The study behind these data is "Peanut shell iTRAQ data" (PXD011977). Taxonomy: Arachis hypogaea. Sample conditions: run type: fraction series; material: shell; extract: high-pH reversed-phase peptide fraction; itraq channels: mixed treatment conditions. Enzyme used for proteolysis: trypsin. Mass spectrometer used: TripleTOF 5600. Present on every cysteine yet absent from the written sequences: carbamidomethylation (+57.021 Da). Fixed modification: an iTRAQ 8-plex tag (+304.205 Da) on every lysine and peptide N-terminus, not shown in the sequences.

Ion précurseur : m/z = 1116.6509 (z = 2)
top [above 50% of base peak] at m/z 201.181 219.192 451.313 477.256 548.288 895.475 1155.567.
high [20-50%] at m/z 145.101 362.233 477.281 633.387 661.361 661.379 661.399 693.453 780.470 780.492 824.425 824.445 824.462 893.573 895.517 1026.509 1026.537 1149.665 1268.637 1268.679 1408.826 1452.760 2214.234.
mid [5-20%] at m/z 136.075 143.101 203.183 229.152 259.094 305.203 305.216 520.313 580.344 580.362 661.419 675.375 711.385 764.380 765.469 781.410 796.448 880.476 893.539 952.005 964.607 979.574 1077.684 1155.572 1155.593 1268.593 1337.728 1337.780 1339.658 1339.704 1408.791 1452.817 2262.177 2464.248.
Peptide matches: {"GDALYAMELALSLEK": 0.99}
Mods: only the fixed ones | Elemental formula: C86[13C]14H166N22[15N]2O30S | Precursor mass error: +24.2 ppm | Bond coverage: 14 of 14 | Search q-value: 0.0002
Peak annotations: 451.313 [y1]; 477.256 [b2]; 548.288 [b3]; 895.475 [b6]; 1155.567 [b8]; 661.379 [b4]; 1452.760 [b11]; 824.445 [b5]; 780.470 [y4]; 1268.637 [b9]; 1026.537 [b7]; 693.453 [y3]; 893.573 [y5]; 362.233 [b1]; 633.387 [a4]; 580.362 [y2]; 1077.684 [y7]; 964.607 [y6]; 1408.791 [y10]; 796.448 [a5]; 136.075 [Imm-Y]; 1337.780 [y9]; 1339.704 [b10]; 520.313 [a3]